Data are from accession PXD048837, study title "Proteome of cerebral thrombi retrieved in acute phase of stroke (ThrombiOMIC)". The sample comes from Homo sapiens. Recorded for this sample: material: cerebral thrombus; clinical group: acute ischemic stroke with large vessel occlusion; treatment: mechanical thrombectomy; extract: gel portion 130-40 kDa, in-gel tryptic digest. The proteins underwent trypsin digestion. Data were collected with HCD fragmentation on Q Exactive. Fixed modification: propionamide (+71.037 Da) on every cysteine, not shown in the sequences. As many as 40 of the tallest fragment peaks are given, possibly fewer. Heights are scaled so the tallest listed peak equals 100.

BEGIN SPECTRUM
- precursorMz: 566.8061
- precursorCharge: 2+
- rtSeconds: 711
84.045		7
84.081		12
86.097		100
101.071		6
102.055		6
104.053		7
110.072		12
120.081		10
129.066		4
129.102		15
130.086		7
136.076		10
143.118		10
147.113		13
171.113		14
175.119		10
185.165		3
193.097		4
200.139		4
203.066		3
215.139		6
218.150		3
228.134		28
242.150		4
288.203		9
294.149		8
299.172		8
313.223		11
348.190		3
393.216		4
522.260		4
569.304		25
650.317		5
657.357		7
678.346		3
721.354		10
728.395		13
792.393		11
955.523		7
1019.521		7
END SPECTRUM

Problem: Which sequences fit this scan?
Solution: IGGLAAQEVM[Oxidation]K 0.99

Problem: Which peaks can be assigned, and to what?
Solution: 84.045 [E-H2O immonium], 84.081 [K-NH3 immonium], 86.097 [L/I immonium], 101.071 [Q immonium], 102.055 [E immonium], 104.053 [M immonium], 129.102 [y1-H2O], 130.086 [y1-NH3], 143.118 [a2], 147.113 [y1], 171.113 [b2], 200.139 [a3], 228.134 [b3], 242.150 [int GLA], 294.149 [y2], 299.172 [int GGLA], 393.216 [y3], 522.260 [y4], 650.317 [y5], 657.357 [y6-CH4SO], 721.354 [y6], 728.395 [y7-CH4SO], 792.393 [y7], 955.523 [y10-CH4SO], 1019.521 [y10]

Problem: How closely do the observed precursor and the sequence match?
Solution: By calculation the m/z is 566.8052, which means an error of +1.6 ppm.

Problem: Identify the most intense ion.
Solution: The signal at m/z 86.097 is annotated L/I immonium: the immonium ion of leucine or isoleucine.